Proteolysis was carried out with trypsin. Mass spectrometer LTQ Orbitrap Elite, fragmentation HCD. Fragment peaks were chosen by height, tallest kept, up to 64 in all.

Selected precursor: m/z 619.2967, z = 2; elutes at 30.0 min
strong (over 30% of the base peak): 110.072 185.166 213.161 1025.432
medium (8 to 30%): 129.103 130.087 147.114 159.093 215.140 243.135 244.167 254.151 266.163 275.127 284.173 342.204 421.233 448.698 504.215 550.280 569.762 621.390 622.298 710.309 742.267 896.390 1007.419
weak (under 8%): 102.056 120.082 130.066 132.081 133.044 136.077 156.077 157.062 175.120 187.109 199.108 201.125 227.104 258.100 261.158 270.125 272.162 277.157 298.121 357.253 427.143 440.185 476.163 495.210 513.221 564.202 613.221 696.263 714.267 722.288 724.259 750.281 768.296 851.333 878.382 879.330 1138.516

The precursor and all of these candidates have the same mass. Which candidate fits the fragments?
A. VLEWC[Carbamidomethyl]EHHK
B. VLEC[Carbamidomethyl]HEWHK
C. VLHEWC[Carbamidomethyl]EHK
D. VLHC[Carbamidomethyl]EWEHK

Best fit: A

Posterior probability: 99%
Marked peaks:
Imm-E: 102.056
Imm-H: 110.072
y1-H2O: 129.103
y1-NH3: 130.087
Imm-C(cam): 133.044
y1: 147.114
Imm-W: 159.093
a2: 185.166
b2: 213.161
LE-CO internal: 215.140
LE internal: 243.135
y2-H2O: 266.163
HH internal: 275.127
y2: 284.173
b3: 342.204
y3: 421.233
C[Carbamidomethyl]EH internal: 427.143
y6-NH3++: 440.185
y6++: 448.698
EWC[Carbamidomethyl] internal: 476.163
y7-H2O++: 504.215
y7++: 513.221
y4: 550.280
C[Carbamidomethyl]EHH internal: 564.202
y8++: 569.762
WC[Carbamidomethyl]EH internal: 613.221
y5: 710.309
y6-H2O: 878.382
y6: 896.390
y7-H2O: 1007.419
y7: 1025.432
y8: 1138.516